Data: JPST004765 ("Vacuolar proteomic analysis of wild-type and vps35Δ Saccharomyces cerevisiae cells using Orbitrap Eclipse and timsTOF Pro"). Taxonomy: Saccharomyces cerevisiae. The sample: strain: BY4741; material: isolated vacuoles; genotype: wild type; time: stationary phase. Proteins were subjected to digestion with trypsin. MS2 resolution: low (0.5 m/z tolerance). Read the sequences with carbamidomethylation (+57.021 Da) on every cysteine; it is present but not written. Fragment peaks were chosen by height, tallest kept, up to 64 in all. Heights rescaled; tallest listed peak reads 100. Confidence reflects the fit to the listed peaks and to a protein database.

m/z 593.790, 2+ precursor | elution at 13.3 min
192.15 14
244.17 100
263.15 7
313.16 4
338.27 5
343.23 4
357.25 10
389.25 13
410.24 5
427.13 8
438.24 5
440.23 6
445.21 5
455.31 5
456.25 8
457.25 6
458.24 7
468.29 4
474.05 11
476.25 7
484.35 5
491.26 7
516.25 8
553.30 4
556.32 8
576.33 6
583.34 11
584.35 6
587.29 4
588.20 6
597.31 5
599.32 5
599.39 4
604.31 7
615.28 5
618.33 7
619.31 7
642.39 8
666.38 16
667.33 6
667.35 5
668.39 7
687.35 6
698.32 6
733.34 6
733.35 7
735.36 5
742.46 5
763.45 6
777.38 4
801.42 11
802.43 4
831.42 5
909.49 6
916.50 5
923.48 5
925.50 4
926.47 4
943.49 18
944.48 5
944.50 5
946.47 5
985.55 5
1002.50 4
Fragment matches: 244.17 = y2, 357.25 = y3, 583.34 = y5, 909.49 = y9, 476.25 = b4, 604.31 = b6, 733.35 = b7, 943.49 = b9, 458.24 = b4-H2O, 516.25 = b5-NH3, 587.29 = b6-NH3, 925.50 = b9-H2O, 926.47 = b9-NH3, 576.33 = a6, 944.48 = b9 13C
First choice: YNPTGAEPIPQ (prob. 99%)
Explained intensity: 40%; Cleavages seen: 6 of 10; Neutral mass: 1185.565 Da; Peptide ends: one end was not made by the enzyme; Order not shown by the fragments: Y1-N2, P3-T4, G5-A6, P10-Q11